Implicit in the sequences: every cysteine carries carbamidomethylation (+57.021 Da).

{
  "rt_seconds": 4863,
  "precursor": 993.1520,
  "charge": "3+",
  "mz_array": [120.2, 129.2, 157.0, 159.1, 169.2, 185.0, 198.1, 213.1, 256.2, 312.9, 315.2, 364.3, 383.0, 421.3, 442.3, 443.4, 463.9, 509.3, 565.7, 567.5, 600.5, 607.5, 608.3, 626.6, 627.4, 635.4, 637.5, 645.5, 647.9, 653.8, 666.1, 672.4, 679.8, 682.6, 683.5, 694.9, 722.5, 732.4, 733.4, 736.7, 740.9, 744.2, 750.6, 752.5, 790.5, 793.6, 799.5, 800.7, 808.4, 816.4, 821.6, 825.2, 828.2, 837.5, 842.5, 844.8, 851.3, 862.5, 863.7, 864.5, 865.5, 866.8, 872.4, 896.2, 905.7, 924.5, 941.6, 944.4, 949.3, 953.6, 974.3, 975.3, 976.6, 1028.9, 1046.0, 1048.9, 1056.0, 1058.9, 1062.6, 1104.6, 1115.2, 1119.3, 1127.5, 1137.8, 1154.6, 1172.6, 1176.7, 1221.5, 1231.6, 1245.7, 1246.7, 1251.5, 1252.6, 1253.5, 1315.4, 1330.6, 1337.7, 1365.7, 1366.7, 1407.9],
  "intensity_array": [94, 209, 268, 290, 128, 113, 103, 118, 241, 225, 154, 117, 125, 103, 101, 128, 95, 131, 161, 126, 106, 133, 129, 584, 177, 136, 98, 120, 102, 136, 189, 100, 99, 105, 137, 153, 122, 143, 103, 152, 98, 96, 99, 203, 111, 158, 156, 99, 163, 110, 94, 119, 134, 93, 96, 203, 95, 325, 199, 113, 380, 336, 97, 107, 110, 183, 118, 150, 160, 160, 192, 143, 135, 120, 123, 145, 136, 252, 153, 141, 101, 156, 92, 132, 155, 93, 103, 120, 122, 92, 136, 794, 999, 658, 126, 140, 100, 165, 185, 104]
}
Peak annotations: 129.2 [a(1)]; 159.1 [imm(W)]; 256.2 [b(2)]; 442.3 [b(3)]; 626.6 [y(10)^2]; 666.1 [b(10)^2]; 732.4 [y(12)^2]; 862.5 [b(6)]; 863.7 [b(6) M+1]; 1154.6 [y(9)]; 1251.5 [y(10)]; 1330.6 [b(10)]
Likeliest peptide: (+43.01)-IVWKYEPKQDPSVIPVMCCDTVNR
Confidence: 85%
Calculated mass: 2976.4296 Da
Mass error: +1.5 ppm
Matched intensity: 20%
Cleavages seen: 7 of 23
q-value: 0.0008
Order not shown by the fragments: I1-V2, K4-E6, P7-D10, P11-S12, V13-I14, V16-R24

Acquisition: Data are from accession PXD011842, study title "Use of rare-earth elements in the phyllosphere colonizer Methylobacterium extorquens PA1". Species sampled: Methylorubrum extorquens PA1. Peptides were generated by digestion with trypsin. Spectra were recorded on Orbitrap Fusion using HCD fragmentation. The fragment scans are low resolution (about ±0.5 m/z).